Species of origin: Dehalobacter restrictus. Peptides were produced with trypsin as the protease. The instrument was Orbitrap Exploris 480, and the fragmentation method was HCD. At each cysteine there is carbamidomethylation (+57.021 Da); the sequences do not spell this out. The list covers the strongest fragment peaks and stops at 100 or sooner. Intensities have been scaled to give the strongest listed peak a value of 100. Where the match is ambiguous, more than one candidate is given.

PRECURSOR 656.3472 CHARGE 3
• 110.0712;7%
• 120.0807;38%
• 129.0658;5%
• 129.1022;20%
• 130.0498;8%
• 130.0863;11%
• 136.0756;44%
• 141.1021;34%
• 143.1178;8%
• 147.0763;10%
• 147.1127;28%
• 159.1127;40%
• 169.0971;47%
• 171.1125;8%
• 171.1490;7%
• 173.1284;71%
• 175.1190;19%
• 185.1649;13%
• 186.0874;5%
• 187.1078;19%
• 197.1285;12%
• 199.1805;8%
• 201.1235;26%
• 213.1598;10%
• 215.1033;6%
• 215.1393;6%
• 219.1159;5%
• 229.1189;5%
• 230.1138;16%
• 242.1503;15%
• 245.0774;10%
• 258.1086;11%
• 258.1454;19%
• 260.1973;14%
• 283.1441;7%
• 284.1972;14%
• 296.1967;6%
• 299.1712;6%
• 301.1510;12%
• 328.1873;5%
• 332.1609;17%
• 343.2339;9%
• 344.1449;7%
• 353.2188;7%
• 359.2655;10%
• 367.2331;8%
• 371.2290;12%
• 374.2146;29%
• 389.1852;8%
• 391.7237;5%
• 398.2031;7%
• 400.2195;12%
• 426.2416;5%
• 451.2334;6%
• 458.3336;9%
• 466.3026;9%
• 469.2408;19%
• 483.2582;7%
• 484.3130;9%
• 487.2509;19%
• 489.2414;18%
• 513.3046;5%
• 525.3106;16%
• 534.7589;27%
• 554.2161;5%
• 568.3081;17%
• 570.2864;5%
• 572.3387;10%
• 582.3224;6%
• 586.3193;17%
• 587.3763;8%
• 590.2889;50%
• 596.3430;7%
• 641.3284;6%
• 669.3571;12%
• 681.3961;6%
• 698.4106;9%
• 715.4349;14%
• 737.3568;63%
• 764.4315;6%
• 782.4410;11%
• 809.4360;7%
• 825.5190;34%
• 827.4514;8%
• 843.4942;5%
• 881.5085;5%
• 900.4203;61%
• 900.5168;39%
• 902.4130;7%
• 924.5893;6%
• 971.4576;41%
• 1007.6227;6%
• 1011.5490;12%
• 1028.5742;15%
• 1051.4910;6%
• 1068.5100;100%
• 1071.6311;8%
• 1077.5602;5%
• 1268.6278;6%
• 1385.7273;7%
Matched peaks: 1068.51 = y9, 173.13 = int(VT-CO), 737.36 = y6, 900.42 = y7, 590.29 = y5, 169.10 = b2-H2O, 136.08 = Y immonium, 971.46 = y8, 159.11 = a2, 120.08 = F immonium, 374.21 = y3, 534.76 = y9^2+, 201.12 = int(VT), 469.24 = b5-H2O, 487.25 = b5, 187.11 = b2, 175.12 = y1, 489.24 = y4, 332.16 = int(PAY), 586.32 = b6, 568.31 = b6-H2O, 230.11 = int(TQ), 284.20 = int(AVI), 185.16 = int(VI-CO), 301.15 = int(TQA), 400.22 = int(VTQA), 197.13 = int(VP), 782.44 = b8-H2O, 213.16 = int(VI), 143.12 = int(AV-CO), 171.11 = int(AV), 398.20 = b4-H2O, 1268.63 = y11, 1051.49 = y9-NH3, 215.14 = int(IT), 299.17 = int(QAV), 681.40 = b7-H2O, 881.51 = b9-H2O
Best candidate: SVTQAVITVPAYFTDAQR (very strong)
Modified residues: none
Monoisotopic mass: 1966.0160 Da
Matched intensity: 60%
Bonds covered: 12 of 17
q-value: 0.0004
From protein: Chaperone protein DnaK (dnaK, A0A857DFR9)
Specificity: one end was not made by the enzyme